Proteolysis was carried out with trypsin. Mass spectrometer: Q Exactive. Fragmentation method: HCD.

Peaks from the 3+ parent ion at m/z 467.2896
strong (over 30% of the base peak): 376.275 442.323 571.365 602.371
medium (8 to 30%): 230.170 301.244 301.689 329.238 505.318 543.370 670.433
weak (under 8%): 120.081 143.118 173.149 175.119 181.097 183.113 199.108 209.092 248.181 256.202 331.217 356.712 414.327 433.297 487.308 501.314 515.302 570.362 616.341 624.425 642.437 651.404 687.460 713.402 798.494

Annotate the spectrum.
y1 +K[+229.1629] (376.275), y2 +E (505.318), y3 +P (602.371), y3²⁺ (301.689), b1 +[+229.1629]-V (329.238), b2 +L (442.323), b3 +E (571.365), b4 +V (670.433), b5 +Q (798.494), y2-H2O (487.308), y4-NH3 (713.402), y4-H2O²⁺ (356.712), a1 (301.244), a2 (414.327), a3 (543.370), a4 (642.437), whole tag (230.170)

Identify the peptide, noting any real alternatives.
[+229.1629]-VLEVQPEK[+229.1629] (99%)

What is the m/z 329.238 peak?
m/z: 329.238 | Ion: b1 | Description: the first residue (V), charge 1+